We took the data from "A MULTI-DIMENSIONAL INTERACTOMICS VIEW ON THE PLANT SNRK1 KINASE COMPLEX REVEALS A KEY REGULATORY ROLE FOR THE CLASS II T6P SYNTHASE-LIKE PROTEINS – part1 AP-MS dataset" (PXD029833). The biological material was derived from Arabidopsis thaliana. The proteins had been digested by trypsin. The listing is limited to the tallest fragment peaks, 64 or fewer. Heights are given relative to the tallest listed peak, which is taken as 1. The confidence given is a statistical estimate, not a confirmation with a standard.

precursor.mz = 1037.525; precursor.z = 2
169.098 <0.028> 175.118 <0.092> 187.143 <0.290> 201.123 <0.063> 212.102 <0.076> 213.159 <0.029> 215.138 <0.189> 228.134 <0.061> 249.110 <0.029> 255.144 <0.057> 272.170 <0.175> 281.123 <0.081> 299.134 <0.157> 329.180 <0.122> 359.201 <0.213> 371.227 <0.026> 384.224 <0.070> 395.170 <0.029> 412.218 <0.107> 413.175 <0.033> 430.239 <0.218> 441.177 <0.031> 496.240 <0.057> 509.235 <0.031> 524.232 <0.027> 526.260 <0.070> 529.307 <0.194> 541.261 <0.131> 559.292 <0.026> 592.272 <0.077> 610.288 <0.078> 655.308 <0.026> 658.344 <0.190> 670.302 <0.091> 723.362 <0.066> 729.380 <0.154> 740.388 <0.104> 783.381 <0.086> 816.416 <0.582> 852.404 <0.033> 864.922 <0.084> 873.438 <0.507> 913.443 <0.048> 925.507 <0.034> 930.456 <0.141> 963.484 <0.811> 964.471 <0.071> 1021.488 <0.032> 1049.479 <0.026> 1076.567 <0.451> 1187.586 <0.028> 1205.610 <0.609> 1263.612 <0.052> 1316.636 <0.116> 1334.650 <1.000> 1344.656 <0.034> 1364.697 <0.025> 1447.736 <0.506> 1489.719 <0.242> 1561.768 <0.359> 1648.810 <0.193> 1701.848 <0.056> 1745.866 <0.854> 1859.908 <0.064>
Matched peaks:
175.118  y1
272.170  y2
359.201  y3
430.239  y4
529.307  y5
658.344  y6
729.380  y7
816.416  y8
963.484  y9
1076.567  y10
1205.610  y11
1334.650  y12
1447.736  y13
1561.768  y14
1648.810  y15
1745.866  y16
873.438  y16^2
1859.908  y17
930.456  y17^2
215.138  b2
329.180  b3
740.388  b7
255.144  y2-NH3
1316.636  y12-H2O
864.922  y16-NH3^2
496.240  b5-NH3
723.362  b7-NH3
852.404  b8-NH3
187.143  a2
212.102  int NP
228.134  int LN
281.123  int NPS-H2O
299.134  int NPS
412.218  int LNPS
413.175  int NPSN
541.261  int PSNLE
670.302  int PSNLEE
Ranking:
1. TLNPSNLEELFSAEVASPR (0.99)
Formula: C90H144N24O32
Calculated mass: 2073.0378 Da
Bond coverage: 17 of 18
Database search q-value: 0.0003
Residues the ladder does not order: T1-L2